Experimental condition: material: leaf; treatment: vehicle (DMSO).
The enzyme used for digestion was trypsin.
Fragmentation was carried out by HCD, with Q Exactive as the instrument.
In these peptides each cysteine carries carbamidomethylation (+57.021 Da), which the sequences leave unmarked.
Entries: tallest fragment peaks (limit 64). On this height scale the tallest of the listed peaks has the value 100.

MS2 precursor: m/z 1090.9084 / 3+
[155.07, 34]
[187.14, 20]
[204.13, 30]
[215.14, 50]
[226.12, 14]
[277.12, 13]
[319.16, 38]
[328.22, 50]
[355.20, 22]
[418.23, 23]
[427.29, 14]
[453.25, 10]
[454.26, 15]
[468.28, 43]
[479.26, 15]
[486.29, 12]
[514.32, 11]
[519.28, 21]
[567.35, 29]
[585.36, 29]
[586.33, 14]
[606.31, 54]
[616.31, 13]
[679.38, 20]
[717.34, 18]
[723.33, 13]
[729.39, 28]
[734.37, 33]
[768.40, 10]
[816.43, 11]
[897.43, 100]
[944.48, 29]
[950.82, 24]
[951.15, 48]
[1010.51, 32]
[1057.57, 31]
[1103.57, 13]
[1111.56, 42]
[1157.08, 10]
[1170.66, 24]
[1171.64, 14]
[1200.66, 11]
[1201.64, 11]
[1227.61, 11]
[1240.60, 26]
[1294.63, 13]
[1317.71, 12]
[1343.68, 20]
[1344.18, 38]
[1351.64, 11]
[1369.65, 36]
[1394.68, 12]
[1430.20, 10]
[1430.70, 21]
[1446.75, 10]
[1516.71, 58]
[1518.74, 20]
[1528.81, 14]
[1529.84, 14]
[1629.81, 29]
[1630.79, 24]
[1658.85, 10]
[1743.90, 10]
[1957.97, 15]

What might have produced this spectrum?
TLLVSAPGLGQYISGAILFEETLYQSTVDGK
Confidence: confident, 99%

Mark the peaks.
[(897.43, "y8"), (1516.71, "y13"), (606.31, "y6"), (328.22, "b3"), (215.14, "b2"), (1111.56, "y10"), (319.16, "y3"), (1344.18, "y25++ 13C"), (1369.65, "y12"), (734.37, "y7"), (1010.51, "y9"), (204.13, "y2"), (585.36, "b6"), (567.35, "b6-H2O"), (1629.81, "y14"), (1240.60, "y11"), (418.23, "y4"), (355.20, "int(VSAP)"), (519.28, "y5"), (187.14, "a2"), (1343.68, "y25++"), (717.34, "y7-NH3"), (1957.97, "y18"), (226.12, "int(APG)"), (427.29, "b4"), (277.12, "int(FE)"), (616.31, "int(PGLGQY)"), (1351.64, "y12-H2O"), (514.32, "b5"), (1200.66, "b12"), (453.25, "int(PGLGQ)")]